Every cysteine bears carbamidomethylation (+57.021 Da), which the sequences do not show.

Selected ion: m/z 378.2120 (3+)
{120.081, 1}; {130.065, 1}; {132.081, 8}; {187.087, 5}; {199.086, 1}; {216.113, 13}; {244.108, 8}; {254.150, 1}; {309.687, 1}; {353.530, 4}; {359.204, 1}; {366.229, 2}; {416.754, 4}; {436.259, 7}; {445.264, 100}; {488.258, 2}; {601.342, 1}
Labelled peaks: 309.687 is y5++, 366.229 is y6++ +L, 416.754 is y7++ +T, 445.264 is y8++ +G, 359.204 is y9+++ +W, 244.108 is b2+ +GW, 488.258 is y4-NH3+, 601.342 is y5-NH3+, 436.259 is y8-H2O++, 216.113 is a2+
Rank 1: GWGTLLSRSR (strong, 90%)
Mods: none
Formula: C49H81N17O14
Monoisotopic mass: 1131.6149 Da
Backbone bonds with an ion: 5 of 9
Stretches of unproven order: L6-R10

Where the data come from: Sample details: run type: standard. These are HCD spectra. These are synthetic peptides, not a digest.